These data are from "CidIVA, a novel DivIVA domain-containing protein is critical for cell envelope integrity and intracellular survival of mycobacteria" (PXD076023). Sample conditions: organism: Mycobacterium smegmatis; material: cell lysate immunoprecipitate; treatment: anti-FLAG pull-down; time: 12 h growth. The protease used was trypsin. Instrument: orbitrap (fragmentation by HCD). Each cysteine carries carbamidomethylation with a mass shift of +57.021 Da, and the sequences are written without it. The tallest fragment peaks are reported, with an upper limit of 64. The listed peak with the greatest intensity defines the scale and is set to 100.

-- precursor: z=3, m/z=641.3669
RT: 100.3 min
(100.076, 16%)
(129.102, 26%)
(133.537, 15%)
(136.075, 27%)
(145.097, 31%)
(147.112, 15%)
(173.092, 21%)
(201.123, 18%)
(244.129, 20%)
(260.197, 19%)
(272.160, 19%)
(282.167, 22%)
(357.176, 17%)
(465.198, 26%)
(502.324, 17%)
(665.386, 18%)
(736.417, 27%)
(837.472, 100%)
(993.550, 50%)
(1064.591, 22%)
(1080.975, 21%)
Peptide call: ATTTVITGLAGVTAYEILK [almost certain]
Modified residues: none | Chemical formula: C87H148N20O28 | Theoretical neutral mass: 1921.0772 Da | Matched intensity: 83% | Cleavages seen: 9 of 18 | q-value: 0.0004 | Neutral mass: 1921.079 Da | Residues whose order the peaks leave open: A1-T2, T3-L9, G11-V12, E16-I17
Peak labels:
m/z 129.102: y1-H2O
m/z 136.075: Imm-Y
m/z 145.097: a2
m/z 147.112: y1
m/z 173.092: b2
m/z 201.123: internal TV
m/z 260.197: y2
m/z 272.160: internal ITG
m/z 357.176: b4-H2O
m/z 465.198: internal TAYE
m/z 502.324: y4
m/z 665.386: y5
m/z 736.417: y6
m/z 837.472: y7
m/z 993.550: y9
m/z 1064.591: y10